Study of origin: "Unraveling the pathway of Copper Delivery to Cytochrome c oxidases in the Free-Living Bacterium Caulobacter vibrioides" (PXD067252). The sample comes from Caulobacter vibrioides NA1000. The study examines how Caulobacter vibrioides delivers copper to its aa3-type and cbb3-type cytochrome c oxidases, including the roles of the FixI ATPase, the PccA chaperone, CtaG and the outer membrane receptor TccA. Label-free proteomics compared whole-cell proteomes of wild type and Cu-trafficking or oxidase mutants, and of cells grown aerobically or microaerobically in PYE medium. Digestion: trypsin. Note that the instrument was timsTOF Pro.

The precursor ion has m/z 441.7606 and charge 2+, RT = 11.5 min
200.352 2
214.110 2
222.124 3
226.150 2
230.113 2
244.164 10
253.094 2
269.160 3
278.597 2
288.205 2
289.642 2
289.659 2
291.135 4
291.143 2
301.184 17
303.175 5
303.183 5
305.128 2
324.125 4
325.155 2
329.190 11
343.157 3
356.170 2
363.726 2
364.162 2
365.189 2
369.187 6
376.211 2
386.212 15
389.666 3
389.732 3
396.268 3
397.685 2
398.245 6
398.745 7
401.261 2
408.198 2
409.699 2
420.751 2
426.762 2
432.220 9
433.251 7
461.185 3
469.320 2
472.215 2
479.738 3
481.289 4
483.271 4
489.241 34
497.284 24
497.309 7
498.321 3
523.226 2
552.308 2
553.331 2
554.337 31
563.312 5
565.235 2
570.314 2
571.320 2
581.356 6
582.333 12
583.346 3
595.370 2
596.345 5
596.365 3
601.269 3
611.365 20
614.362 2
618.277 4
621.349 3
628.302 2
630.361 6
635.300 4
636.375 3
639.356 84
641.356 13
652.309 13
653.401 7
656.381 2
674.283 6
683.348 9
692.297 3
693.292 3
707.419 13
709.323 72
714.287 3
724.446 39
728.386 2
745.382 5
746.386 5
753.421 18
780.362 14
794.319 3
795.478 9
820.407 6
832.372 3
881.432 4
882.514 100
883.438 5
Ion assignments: 244.164 = y2; 301.184 = y3; 497.309 = y5; 653.401 = y6; 724.446 = y7; 795.478 = y8; 398.245 = y8(2+); 230.113 = b3; 386.212 = b4; 483.271 = b5; 582.333 = b6; 639.356 = b7; 636.375 = y6-NH3; 707.419 = y7-NH3; 389.732 = y8-NH3(2+); 369.187 = b4-NH3; 621.349 = b7-H2O; 554.337 = a6; 611.365 = a7; 433.251 = precursor-NH3(2+); 882.514 = precursor
Candidates, best first:
1. SAARPVGPK (0.99)
Chemical formula: C38H67N13O11; Error: -1.9 ppm; Explained intensity: 48%; Bond coverage: 7 of 8; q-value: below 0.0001; Protein: Two-component response regulator petR (CCNA_03026, A0A0H3CC56); Location: 130-138; Taxon: Caulobacter vibrioides; Neutral mass: 881.507 Da; Residues the ladder does not order: P8-K9